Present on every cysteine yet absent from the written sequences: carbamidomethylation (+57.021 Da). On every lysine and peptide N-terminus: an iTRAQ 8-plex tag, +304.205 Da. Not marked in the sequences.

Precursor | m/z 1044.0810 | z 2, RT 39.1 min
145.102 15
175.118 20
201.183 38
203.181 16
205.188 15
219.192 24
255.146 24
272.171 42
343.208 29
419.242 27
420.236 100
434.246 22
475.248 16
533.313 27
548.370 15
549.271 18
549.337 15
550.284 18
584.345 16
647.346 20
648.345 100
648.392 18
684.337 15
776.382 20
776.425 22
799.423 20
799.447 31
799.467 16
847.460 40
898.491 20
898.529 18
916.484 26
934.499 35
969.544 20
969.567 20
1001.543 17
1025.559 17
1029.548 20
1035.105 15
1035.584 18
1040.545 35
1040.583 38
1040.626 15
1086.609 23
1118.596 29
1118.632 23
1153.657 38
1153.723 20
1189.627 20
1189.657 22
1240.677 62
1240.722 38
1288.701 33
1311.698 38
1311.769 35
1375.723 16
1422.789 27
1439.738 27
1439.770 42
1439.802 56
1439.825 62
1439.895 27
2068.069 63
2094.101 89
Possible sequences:
1. DLDQASLAAVSQQLAPR (99%)
Chemical formula: C82[13C]7H151N26[15N]O30 | Calculated mass: 2086.1325 Da | Mass error: +7.1 ppm | Bonds covered: 14 of 16 | From protein: Talin 1 (TLN1, A0ABI7X3Y4) | Order not fixed by the main ion series: Q4-A5, Q13-L14
Fragment matches: 175.12 y_1+, 255.15 y_2-NH3+, 272.17 y_2+, 343.21 y_3+, 420.24 b_1+, 533.31 b_2+, 584.35 y_5+, 648.35 b_3+, 799.45 y_7+, 847.46 b_5+, 916.48 b_6-H2O+, 969.54 y_9+, 1029.55 b_7-H2O+, 1040.58 y_10+, 1118.60 b_8+, 1153.66 y_11+, 1189.63 b_9+, 1240.72 y_12+, 1288.70 b_10+, 1375.72 b_11+, 1422.79 y_14-NH3+, 1439.80 y_14+

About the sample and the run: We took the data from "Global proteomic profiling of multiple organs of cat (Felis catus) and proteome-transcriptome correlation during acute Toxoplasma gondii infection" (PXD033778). The sample was sourced from Felis catus. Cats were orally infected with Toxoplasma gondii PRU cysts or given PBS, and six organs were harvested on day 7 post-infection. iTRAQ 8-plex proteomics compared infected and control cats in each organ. The digest was prepared with trypsin. The spectra were recorded on TripleTOF 5600.